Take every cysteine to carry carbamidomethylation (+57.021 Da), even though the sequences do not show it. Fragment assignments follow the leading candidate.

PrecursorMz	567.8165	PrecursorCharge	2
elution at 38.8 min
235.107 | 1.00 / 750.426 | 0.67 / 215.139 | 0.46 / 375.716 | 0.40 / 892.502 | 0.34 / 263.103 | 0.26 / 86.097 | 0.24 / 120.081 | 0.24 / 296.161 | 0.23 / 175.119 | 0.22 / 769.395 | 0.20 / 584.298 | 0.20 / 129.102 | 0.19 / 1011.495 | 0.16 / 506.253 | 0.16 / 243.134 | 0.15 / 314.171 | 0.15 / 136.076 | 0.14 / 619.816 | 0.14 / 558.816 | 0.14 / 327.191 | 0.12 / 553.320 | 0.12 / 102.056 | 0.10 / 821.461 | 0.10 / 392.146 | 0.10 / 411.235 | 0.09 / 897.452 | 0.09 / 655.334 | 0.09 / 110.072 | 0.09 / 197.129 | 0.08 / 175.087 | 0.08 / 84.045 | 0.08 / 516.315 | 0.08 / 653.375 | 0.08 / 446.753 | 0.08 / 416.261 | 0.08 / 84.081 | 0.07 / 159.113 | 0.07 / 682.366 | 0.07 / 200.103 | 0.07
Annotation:
- y1, 175.119
- y4, 516.315
- y5, 653.375
- y5 2+, 327.191
- y6, 750.426
- y6 2+, 375.716
- y7, 821.461
- y7 2+, 411.235
- y8, 892.502
- y8 2+, 446.753
- b2, 243.134
- b3, 314.171
- b3-H2O, 296.161
- a1, 102.056
- a2, 215.139
- parent-H2O 2+, 558.816
- Imm-E-H2O, 84.045
- Imm-L/I, 86.097
- Imm-H, 110.072
Best hit: EIAAPHELVR (0.99)
PTMs: none
Elemental formula: C50H83N15O15
Precursor mass error: -0.8 ppm
Specificity: one end was not made by the enzyme
Residues the ladder does not order: E1-I2, E7-V9

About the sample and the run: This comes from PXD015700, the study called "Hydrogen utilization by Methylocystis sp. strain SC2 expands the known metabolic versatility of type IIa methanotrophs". Source organism: Methylocystis hydrogenophila. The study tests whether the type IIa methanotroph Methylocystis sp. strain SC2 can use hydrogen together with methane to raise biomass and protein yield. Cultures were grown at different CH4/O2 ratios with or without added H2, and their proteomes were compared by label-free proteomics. Sample details: strain: SC2; material: cells. Peptides were produced with trypsin as the protease. The measurements were made on Q Exactive.